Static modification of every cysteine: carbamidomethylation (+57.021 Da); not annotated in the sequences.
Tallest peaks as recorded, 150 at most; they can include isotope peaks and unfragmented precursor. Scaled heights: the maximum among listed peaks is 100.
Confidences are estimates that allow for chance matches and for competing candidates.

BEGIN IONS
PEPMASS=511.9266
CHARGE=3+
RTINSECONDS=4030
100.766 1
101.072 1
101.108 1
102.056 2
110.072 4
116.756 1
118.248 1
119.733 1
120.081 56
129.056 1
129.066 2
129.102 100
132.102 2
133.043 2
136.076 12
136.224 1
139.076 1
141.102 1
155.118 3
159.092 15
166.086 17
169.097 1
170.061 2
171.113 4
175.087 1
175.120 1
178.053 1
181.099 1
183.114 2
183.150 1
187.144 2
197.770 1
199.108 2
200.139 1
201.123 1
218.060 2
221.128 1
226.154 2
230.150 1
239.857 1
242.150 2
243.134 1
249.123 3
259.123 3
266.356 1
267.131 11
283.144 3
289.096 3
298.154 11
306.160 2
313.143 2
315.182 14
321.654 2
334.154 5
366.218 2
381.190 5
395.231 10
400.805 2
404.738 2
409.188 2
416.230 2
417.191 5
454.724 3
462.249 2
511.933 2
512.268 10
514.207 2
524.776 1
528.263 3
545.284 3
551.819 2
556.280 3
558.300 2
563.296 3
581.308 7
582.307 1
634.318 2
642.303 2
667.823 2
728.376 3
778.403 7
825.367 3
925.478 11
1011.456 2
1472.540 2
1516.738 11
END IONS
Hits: {"KAGCKNFFWKTF": "99%"}
Modified residues: only the fixed ones | Elemental formula: C74H104N18O16S | Calculated mass: 1532.7598 Da | Error: -1.2 ppm | Intensity explained: 37% | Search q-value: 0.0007 | Protein: Somatostatin (Sst, P60041) | Location: 102-113 | Taxon: Mus musculus | Precursor neutral mass: 1532.758 Da | Order not fixed by the main ion series: K1-A2, G3-C4, N6-F7
Fragment assignments:
101.108 → a(1)
120.081 → imm. F
133.043 → imm. C(cam)
159.092 → imm. W
166.086 → y(1)
183.114 → b(2)-NH3
200.139 → b(2)
249.123 → y(2)-H2O
267.131 → y(2)
289.096 → internal AGC
321.654 → b(6)-NH3++
395.231 → y(3)
409.188 → internal NFF
416.230 → internal WKT
417.191 → b(4)
462.249 → internal FWK
528.263 → b(5)-NH3
545.284 → b(5)
563.296 → y(4)-H2O
581.308 → y(4)
582.307 → y(4) M+1
634.318 → b(10)++
642.303 → b(6)-NH3
667.823 → y(10)++
728.376 → y(5)

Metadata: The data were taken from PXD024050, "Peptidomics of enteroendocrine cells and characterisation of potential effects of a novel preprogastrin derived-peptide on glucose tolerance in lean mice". The sample was obtained from Mus musculus. Take into account that no protease digestion was applied to these peptides. Instrument: Q Exactive.